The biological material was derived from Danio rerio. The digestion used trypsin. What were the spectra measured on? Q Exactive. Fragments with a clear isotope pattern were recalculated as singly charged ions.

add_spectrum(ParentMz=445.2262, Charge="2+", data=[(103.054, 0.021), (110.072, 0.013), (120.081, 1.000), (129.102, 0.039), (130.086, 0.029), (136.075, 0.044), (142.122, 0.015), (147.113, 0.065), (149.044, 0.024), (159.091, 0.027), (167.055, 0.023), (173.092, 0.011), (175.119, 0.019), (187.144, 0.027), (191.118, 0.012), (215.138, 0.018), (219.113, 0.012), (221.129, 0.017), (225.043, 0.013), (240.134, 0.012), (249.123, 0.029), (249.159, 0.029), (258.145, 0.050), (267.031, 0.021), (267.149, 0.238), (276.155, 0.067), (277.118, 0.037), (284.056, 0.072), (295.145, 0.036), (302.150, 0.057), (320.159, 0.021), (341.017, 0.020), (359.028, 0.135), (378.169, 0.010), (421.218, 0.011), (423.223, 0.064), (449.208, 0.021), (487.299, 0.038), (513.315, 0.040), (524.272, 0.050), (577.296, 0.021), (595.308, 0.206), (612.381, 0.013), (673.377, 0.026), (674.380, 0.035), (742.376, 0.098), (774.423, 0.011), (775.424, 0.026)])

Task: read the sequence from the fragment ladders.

The neutral mass of the precursor (m/z 445.2262, 2+) is 888.438 Da.

y ladder as read from the C-terminus, with water plus a proton (19.018) as the base:
y1 147.113: +128.095 = K
y2 276.155: +129.042 = E
y3 423.223: +147.068 = F
y4 524.272: +101.049 = T
y5 595.308: +71.036 = A
y6 742.376: +147.068 = F
Step from the last y ion to MH+: 147.07 = F

Peptide matched to the spectrum: FFATFEK, computed mass 888.438 Da.

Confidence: 0.99
Fragment matches:
m/z 120.08: Imm-F
m/z 129.10: y1-H2O
m/z 130.09: y1-NH3
m/z 147.11: y1
m/z 173.09: internal-AT
m/z 191.12: internal-FA-CO
m/z 219.11: internal-FA
m/z 221.13: internal-TF-CO
m/z 249.12: internal-TF
m/z 258.15: y2-H2O
m/z 267.15: a2
m/z 276.16: y2
m/z 277.12: internal-FE
m/z 295.15: b2
m/z 302.15: internal-FAT-H2O
m/z 320.16: internal-FAT
m/z 423.22: y3
m/z 524.27: y4
m/z 577.30: y5-H2O
m/z 595.31: y5
m/z 742.38: y6